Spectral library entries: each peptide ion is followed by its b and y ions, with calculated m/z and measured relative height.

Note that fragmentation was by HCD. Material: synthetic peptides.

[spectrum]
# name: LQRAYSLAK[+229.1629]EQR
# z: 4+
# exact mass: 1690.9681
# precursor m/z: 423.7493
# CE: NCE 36
# peak_mz;rel. int.;label
175.119;52;y1
199.629;7;b3^2
242.150;3;b2
303.178;64;y2
395.243;18;y4^2
398.251;12;b3
430.761;83;y5^2
432.220;8;y3
452.256;4;b8^2
469.288;11;b4
484.282;24;y10^3
487.303;46;y6^2
526.969;100;y11^3
530.819;73;y7^2
612.351;15;y8^2
632.352;12;b5
647.869;15;y9^2
719.383;17;b6
903.505;5;b8

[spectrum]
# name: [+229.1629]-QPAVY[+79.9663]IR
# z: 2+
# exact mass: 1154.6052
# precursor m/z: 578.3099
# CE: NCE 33
# peak_mz;rel. int.;label
175.119;31;y1
288.203;2;y2
358.229;100;b1
399.699;4;y6^2
455.282;2;b2
526.319;10;b3
531.233;5;y3
625.387;18;b4
630.301;4;y4
701.338;4;y5
798.391;88;y6
868.417;13;b5
981.501;8;b6

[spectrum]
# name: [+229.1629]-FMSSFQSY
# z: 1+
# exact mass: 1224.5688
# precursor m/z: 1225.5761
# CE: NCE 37
# peak_mz;rel. int.;label
182.081;3;y1
377.239;100;b1
508.279;64;b2
595.311;69;b3
682.343;63;b4
829.412;20;b5
957.470;17;b6
1044.502;3;b7

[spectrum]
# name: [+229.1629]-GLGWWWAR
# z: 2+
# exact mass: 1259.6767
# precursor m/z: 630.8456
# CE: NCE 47
# peak_mz;rel. int.;label
175.119;92;y1
246.156;17;y2
287.192;43;b1
400.276;32;b2
432.235;12;y3
457.297;100;b3
618.315;7;y4
643.377;60;b4
804.394;2;y5
829.456;11;b5
861.415;7;y6
974.500;2;y7

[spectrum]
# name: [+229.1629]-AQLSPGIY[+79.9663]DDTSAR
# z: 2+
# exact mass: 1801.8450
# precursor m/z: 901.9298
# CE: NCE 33
# peak_mz;rel. int.;label
175.119;25;y1
246.156;8;y2
301.207;35;b1
333.188;9;y3
429.266;56;b2
434.236;81;y4
542.350;55;b3
549.263;41;y5
587.742;5;y10^2
629.382;100;b4
631.258;1;y11^2
664.290;4;y6
726.435;5;b5
783.456;6;b6
896.540;13;b7
907.319;6;y7
1020.403;2;y8
1077.425;18;y9
1174.478;48;y10
1254.597;11;b9
1261.510;13;y11
1369.624;16;b10
1374.594;10;y12
1502.652;1;y13

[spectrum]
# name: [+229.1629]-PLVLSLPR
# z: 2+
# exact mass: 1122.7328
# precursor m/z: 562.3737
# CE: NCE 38
# peak_mz;rel. int.;label
175.119;68;y1
272.172;72;y2
327.223;6;b1
385.256;15;y3
440.307;70;b2
472.288;26;y4
539.375;100;b3
585.372;47;y5
652.460;55;b4
684.440;32;y6
739.492;96;b5
797.524;21;y7
852.576;30;b6

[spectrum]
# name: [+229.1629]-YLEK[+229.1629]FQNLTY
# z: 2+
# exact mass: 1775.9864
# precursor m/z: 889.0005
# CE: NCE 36
# peak_mz;rel. int.;label
182.081;2;y1
283.129;4;y2
393.234;22;b1
506.318;11;b2
570.347;15;b5^2
634.376;40;b6^2
635.360;18;b3
691.398;100;b7^2
747.940;29;b8^2
798.464;14;b9^2
992.618;4;b4
1139.687;3;b5
1142.641;4;y7
1267.745;2;b6
1271.683;3;y8
1381.788;3;b7
1384.767;4;y9

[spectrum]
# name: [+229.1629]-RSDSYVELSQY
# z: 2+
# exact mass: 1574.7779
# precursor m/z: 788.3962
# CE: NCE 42
# peak_mz;rel. int.;label
182.081;22;y1
310.140;3;y2
386.271;15;b1
419.716;57;b5^2
469.251;44;b6^2
473.303;5;b2
533.772;100;b7^2
588.330;52;b3
590.314;11;b8^2
633.830;3;b9^2
675.362;20;b4
838.426;41;b5
937.494;21;b6
1066.537;52;b7
1179.621;3;b8
1266.653;2;b9

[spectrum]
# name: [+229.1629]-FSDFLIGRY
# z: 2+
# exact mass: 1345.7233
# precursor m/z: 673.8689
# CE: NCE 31
# peak_mz;rel. int.;label
182.081;5;y1
311.190;1;y5^2
338.182;2;y2
377.239;16;b1
395.204;6;y3
464.271;6;b2
508.288;4;y4
579.298;100;b3
583.332;35;b8^2
621.372;5;y5
726.366;33;b4
768.440;80;y6
839.450;52;b5
883.467;5;y7
952.534;20;b6
970.499;18;y8
1009.556;8;b7